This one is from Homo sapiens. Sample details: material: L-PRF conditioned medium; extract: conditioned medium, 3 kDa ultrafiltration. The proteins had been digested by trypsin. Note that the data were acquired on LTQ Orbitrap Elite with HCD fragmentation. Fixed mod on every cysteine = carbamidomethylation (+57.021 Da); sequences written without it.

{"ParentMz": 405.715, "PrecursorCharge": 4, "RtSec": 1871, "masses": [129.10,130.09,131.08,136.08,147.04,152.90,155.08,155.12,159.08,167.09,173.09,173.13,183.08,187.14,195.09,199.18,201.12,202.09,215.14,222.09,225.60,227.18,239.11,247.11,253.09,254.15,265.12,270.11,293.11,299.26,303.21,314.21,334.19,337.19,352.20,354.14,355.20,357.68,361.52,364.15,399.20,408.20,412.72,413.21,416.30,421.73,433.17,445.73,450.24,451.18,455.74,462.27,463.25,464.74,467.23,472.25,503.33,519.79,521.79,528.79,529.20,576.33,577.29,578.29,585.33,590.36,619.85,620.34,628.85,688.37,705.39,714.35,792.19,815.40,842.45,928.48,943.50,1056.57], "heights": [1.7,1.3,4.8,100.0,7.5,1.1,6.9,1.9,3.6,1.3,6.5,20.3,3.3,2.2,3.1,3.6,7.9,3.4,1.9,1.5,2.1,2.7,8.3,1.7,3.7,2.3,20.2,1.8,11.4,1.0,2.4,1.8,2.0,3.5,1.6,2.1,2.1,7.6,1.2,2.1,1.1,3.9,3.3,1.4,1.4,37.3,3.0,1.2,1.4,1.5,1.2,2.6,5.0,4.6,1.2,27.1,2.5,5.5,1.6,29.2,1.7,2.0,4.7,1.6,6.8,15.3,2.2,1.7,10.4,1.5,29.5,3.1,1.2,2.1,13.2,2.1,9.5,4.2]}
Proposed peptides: not identified
Precursor neutral mass: 1618.831 Da